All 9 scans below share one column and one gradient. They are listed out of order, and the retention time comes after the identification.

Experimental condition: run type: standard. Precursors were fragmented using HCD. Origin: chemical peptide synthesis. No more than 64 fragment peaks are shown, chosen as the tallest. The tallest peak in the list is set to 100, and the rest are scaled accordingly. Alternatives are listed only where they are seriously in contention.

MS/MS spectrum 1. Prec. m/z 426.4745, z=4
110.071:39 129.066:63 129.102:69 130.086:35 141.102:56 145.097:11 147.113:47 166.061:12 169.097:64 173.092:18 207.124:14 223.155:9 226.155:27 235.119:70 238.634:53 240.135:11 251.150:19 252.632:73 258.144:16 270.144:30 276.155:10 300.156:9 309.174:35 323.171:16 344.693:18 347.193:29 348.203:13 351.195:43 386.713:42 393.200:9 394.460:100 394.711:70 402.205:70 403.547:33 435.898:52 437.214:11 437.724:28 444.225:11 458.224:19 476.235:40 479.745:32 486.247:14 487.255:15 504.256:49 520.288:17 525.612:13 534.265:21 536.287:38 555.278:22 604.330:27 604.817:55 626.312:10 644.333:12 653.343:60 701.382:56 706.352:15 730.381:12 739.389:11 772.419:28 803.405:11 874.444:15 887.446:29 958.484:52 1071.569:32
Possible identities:
#1 GAPATPHLADAPKEAEK: 99%
Matched peaks:
394.46  y15(4+)
235.12  int PH
394.71  y15(4+) M+1
129.10  y1-H2O
169.10  int AP
129.07  b2
653.34  y12(2+)
141.10  int AP-CO
701.38  y6
604.82  y11(2+)
958.48  y9
435.90  y12(3+)
504.26  int PATPH
147.11  y1
351.20  y6(2+)
386.71  y7(2+)
476.24  y4
110.07  immonium H
536.29  y10(2+)
130.09  y1-NH3
403.55  y11(3+)
1071.57  y10
479.75  y9(2+)
270.14  int PAT
887.45  y8
347.19  y3
772.42  y7
226.16  int PK
604.33  y5
555.28  int PKEAE
534.27  int PHLAD
251.15  int HL
458.22  y4-H2O
173.09  int AT
258.14  y7(3+)
207.12  int PH-CO
525.61  y15(3+)
348.20  int PHL
644.33  y12-H2O(2+)
730.38  y14-H2O(2+)
444.23  y8(2+)
240.14  int APA
437.21  int HLAD
739.39  y14(2+)
145.10  int AT-CO
276.16  y2
223.16  int HL-CO
300.16  int LAD
Eluted at 20.6 min

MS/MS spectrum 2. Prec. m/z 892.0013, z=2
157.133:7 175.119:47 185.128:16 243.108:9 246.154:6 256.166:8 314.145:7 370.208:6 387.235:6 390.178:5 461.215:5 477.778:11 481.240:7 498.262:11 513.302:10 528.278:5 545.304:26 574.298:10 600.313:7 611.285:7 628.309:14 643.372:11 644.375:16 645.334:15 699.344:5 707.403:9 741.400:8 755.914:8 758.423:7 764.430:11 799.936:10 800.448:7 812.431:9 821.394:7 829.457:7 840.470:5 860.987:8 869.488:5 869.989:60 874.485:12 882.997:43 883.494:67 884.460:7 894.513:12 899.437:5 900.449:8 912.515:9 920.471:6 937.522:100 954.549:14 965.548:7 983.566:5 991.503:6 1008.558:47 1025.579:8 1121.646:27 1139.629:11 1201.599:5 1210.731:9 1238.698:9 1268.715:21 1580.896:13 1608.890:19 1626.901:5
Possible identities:
#1 ALANQFLAPGRVPTTAR: 99%
Matched peaks:
937.52  y9-NH3
883.49  precursor-NH3(2+)
1008.56  y10-NH3
175.12  y1
883.00  precursor-H2O(2+)
1121.65  y11-NH3
545.30  y5
1268.72  y12-NH3
1608.89  b16
185.13  b2
644.38  y6
645.33  b6
628.31  b6-NH3
954.55  y9
1580.90  a16
764.43  y14(2+)
1139.63  b11
477.78  y9(2+)
498.26  b5
643.37  y12(2+)
799.94  y15(2+)
513.30  y10(2+)
812.43  b8-NH3
1238.70  b12
243.11  int NQ
707.40  y13(2+)
1025.58  y10
256.17  b3
741.40  b7-NH3
755.91  y14-NH3(2+)
758.42  b7
481.24  b5-NH3
829.46  b8
157.13  a2
314.15  int ANQ
370.21  b4
246.15  y2
390.18  int NQF
461.22  int ANQF
840.47  y8-NH3
528.28  y5-NH3
Eluted at 34.7 min

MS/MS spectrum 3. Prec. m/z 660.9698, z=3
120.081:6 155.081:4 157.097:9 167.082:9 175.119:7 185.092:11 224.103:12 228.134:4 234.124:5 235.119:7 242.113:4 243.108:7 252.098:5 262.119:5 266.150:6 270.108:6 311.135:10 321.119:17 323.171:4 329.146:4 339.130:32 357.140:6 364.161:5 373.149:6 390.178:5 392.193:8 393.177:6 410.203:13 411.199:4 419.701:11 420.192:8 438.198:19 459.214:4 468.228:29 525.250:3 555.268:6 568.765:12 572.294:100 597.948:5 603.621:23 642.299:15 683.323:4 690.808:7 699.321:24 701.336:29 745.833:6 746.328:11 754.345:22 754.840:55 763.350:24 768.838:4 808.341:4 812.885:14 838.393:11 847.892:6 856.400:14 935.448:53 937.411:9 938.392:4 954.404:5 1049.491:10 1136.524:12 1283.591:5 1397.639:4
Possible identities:
#1 DGPSVQNFSNPHEPWNR: 99%
Matched peaks:
572.29  y4
754.84  y12-NH3(2+)
935.45  y7
339.13  b4-H2O
701.34  y5
468.23  y7(2+)
763.35  y12(2+)
699.32  y11(2+)
603.62  y15(3+)
754.35  y12-H2O(2+)
438.20  b5-H2O
642.30  y10(2+)
812.89  y13(2+)
856.40  y14(2+)
1136.52  y9
568.77  y9(2+)
419.70  y6(2+)
838.39  y6
185.09  int PS
1049.49  y8
157.10  int PS-CO
167.08  int PS-H2O
235.12  int PH
690.81  y11-NH3(2+)
175.12  y1
243.11  int QN
270.11  b3
847.89  y14-NH3(2+)
357.14  b4
555.27  y4-NH3
120.08  immonium F
252.10  b3-H2O
364.16  int PHE
262.12  int NF
390.18  int QNF
1283.59  y10
234.12  int NF-CO
683.32  y5-H2O
242.11  a3
155.08  int GP
329.15  a4
228.13  int VQ
1397.64  y11
525.25  y8(2+)
Eluted at 32.5 min

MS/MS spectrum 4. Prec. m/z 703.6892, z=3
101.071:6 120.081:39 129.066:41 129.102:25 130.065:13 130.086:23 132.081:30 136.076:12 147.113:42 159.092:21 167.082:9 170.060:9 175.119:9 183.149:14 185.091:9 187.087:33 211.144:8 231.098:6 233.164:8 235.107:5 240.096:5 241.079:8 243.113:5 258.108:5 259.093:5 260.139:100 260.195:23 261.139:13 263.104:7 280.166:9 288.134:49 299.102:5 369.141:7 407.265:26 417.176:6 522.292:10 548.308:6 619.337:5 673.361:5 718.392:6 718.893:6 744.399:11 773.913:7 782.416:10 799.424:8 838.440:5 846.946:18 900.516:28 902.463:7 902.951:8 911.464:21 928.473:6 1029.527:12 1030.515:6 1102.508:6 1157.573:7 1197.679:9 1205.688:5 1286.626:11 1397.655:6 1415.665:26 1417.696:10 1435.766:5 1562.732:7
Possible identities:
#1 TWEEQTETLRDVVDFLK: 99%
Matched peaks:
260.14  a2
288.13  b2
147.11  y1
120.08  immonium F
407.27  y3
129.10  y1-H2O
260.20  y2
130.09  y1-NH3
159.09  immonium W
911.46  y15(2+)
846.95  y14(2+)
782.42  y13(2+)
522.29  y4
902.95  y15-NH3(2+)
241.08  int EE-H2O
263.10  int DF
773.91  y13-NH3(2+)
902.46  y15-H2O(2+)
101.07  immonium Q
231.10  int TE
718.89  y12(2+) M+1
718.39  y12(2+)
417.18  b3
258.11  int EQ
240.10  int EQ-H2O
1435.77  y12
235.11  int DF-CO
1205.69  y10
259.09  int EE
Eluted at 54.1 min

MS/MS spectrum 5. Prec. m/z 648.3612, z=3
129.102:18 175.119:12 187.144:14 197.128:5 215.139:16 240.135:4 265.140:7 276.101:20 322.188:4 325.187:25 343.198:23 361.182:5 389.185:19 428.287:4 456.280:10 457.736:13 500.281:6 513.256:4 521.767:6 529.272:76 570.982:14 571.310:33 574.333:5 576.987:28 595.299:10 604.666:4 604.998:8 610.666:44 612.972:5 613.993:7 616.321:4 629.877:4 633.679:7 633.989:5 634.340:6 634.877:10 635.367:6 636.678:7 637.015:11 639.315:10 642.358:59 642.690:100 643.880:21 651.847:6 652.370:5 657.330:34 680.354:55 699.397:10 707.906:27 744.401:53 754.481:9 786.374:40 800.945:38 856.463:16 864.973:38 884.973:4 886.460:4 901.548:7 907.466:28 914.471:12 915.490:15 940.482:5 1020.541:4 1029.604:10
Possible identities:
#1 LTQIKGLFQKEQPAGER: 99%
Matched peaks:
642.69  precursor-NH3(3+)
529.27  y5
642.36  precursor-H2O(3+)
680.35  y12(2+)
744.40  y13(2+)
610.67  y16(3+)
786.37  y7
800.95  y14(2+)
864.97  y15(2+)
657.33  y6
576.99  y15(3+)
707.91  b12(2+)
325.19  b3-H2O
343.20  b3
643.88  b11(2+)
215.14  b2
856.46  y15-NH3(2+)
915.49  y16(2+)
187.14  a2
457.74  y8(2+)
175.12  y1
914.47  y8
595.30  y10(2+)
639.32  y6-H2O
699.40  b12-NH3(2+)
634.88  b11-H2O(2+)
1029.60  b9
456.28  b4
754.48  b7
901.55  b8
265.14  y5(2+)
651.85  y11(2+)
635.37  b11-NH3(2+)
521.77  y9(2+)
197.13  b2-H2O
361.18  y3
513.26  y9-NH3(2+)
428.29  a4
Eluted at 29.2 min

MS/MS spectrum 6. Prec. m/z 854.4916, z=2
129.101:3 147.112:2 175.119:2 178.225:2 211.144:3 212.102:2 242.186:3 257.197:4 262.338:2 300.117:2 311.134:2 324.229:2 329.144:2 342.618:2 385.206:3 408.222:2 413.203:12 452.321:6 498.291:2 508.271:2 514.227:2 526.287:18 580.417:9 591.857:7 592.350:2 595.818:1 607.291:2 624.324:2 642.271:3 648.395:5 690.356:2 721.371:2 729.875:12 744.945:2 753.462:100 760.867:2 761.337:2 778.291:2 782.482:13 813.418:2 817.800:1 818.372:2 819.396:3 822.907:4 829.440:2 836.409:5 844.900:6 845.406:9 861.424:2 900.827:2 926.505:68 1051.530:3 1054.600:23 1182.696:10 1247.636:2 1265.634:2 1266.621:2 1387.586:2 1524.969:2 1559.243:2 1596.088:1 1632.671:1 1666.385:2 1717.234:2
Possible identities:
#1 SDPLLKKPGAASPLASR: 99%
Matched peaks:
753.46  y15(2+)
926.51  y10
1054.60  y11
526.29  b5
782.48  b7
413.20  b4
1182.70  y12
580.42  int PLLKK
591.86  y12(2+)
452.32  int PLLK
648.40  y13(2+)
257.20  int KK
211.14  int PL
242.19  int LK
385.21  a4
300.12  b3
324.23  int PLL
498.29  a5
175.12  y1
508.27  b5-H2O
744.95  y15-NH3(2+)
Eluted at 25.8 min

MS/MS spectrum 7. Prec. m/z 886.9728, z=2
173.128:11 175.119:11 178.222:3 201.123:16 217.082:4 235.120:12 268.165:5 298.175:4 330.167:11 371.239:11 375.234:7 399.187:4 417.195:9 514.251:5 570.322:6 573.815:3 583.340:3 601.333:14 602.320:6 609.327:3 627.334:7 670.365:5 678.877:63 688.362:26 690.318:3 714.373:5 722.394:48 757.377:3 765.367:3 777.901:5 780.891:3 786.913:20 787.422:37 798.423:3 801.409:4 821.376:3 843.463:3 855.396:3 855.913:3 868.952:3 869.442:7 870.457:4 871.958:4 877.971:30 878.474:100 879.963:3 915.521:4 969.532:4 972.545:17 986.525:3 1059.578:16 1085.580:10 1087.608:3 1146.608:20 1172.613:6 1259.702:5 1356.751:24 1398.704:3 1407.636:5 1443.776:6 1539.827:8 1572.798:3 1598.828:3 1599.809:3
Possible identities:
#1 SLESPLSSGKVSPESIR: 99%
Matched peaks:
678.88  y13(2+)
722.39  y14(2+)
787.42  y7
877.97  precursor-H2O(2+)
688.36  y6
1356.75  y13
1146.61  y11
786.91  y15(2+)
972.55  y9
201.12  b2
1059.58  y10
601.33  y5
175.12  y1
173.13  a2
330.17  b3
1085.58  b11
417.20  b4
627.33  b6
375.23  y3
570.32  int PLSSGK
1443.78  y14
1172.61  b12
714.37  b7
1259.70  y12
514.25  b5
777.90  y15-H2O(2+)
915.52  y8
298.18  int SPL
217.08  int ES
801.41  b8
399.19  b4-H2O
843.46  y16(2+)
1572.80  y15
1398.70  b14
986.53  b10
573.82  y11(2+)
609.33  b6-H2O
1598.83  b16
Eluted at 32.6 min

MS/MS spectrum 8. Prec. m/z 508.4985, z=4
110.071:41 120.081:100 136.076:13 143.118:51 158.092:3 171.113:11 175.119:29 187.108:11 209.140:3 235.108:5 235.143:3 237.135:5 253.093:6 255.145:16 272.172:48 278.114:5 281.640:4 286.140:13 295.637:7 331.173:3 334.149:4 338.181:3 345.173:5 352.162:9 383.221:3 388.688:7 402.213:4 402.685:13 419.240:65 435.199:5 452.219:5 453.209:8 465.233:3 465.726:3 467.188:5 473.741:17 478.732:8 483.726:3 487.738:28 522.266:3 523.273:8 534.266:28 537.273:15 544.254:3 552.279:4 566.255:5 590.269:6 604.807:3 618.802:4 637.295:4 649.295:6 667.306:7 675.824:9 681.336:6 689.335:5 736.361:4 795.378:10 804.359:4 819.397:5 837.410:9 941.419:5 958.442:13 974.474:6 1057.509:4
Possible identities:
#1 GLDVHDVTHVYNFDFPR: 99%
Matched peaks:
120.08  immonium F
419.24  y3
143.12  a2
272.17  y2
110.07  immonium H
175.12  y1
487.74  b9(2+)
534.27  y4
255.15  y2-NH3
537.27  b10(2+)
958.44  y7
286.14  b3
136.08  immonium Y
171.11  b2
795.38  y6
675.82  b12(2+)
837.41  b8
352.16  int DVH
453.21  int HDVT
478.73  b9-H2O(2+)
667.31  b12-NH3(2+)
681.34  y5
253.09  int HD
974.47  b9
237.14  int VH
467.19  int DVHD
819.40  b8-H2O
278.11  int YN
689.34  y11-NH3(2+)
941.42  y7-NH3
402.21  y3-NH3
618.80  b11(2+)
736.36  b7
1057.51  y8
637.30  b6
158.09  y1-NH3
209.14  int VH-CO
338.18  int VTH
522.27  b5
Eluted at 42.3 min

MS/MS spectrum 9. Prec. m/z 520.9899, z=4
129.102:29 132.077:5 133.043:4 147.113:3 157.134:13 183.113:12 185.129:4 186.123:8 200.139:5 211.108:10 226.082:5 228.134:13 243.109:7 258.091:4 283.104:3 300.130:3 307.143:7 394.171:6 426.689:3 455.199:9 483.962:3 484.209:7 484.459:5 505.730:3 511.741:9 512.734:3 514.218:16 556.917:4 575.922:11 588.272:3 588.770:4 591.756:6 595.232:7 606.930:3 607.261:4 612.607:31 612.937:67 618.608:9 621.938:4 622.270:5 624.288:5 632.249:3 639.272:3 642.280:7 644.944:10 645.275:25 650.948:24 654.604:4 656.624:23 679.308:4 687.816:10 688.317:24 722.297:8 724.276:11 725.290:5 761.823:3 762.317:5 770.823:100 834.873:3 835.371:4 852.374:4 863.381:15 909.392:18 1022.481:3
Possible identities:
#1 LNQGKPC(cam)TC(cam)IGKEC(cam)QC(cam)K: 99%
Matched peaks:
770.82  y12(2+)
129.10  y1-H2O
656.62  y16(3+)
909.39  y7
514.22  y12(3+)
863.38  y14(2+)
228.13  b2
724.28  y5
575.92  y14(3+)
211.11  b2-NH3
455.20  y7(2+)
618.61  y15(3+)
511.74  y8(2+)
186.12  int GK
722.30  y11(2+)
243.11  int NQ
595.23  y4
307.14  y2
642.28  y10(2+)
591.76  y9(2+)
762.32  y12-NH3(2+)
200.14  a2
133.04  immonium C(cam)
258.09  int PC(cam)
835.37  y13(2+) M+1
556.92  y13(3+)
852.37  y6
147.11  y1
761.82  y12-H2O(2+)
834.87  y13(2+)
632.25  int PC(cam)TC(cam)I
1022.48  y8
300.13  int NQG
426.69  y6(2+)
Eluted at 14.7 min